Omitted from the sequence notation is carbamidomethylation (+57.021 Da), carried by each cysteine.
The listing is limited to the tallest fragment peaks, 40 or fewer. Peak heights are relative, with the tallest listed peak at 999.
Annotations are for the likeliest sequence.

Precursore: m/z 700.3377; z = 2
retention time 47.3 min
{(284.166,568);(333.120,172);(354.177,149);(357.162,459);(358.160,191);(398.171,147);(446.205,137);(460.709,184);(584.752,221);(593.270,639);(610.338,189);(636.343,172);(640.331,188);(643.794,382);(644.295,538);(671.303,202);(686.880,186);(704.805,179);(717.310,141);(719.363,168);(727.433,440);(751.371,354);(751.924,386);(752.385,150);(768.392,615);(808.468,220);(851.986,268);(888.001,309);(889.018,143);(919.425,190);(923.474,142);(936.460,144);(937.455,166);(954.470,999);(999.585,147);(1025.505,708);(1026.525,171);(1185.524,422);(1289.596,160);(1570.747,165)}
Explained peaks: y2 +HK at 284.166; y5 +NEI at 640.331; y6 +Q at 768.392; y7 +W at 954.470; y8 +A at 1025.505; y9 +C at 1185.524; y9++ at 593.270; y10++ +T at 643.794; b4 at 446.205; y6-NH3 at 751.371; y7-H2O at 936.460; y9-NH3++ at 584.752; TCA internal at 333.120; y10++ iso1 at 644.295; y7-H2O iso1 at 937.455
Peptide matches:
  ITCAWQNEIHK, secure
Modified residues: only the fixed ones
Error: -7.5 ppm
Cleavages seen: 7 of 10
Termini: one end was not made by the enzyme
Order not fixed by the main ion series: N7-I9, H10-K11

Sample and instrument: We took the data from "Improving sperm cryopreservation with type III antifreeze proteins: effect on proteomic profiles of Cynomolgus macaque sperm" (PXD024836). Conditions of this sample: organism: Macaca fascicularis; material: sperm. Proteolytic enzyme: trypsin. Tandem mass spectra were obtained on timsTOF Pro.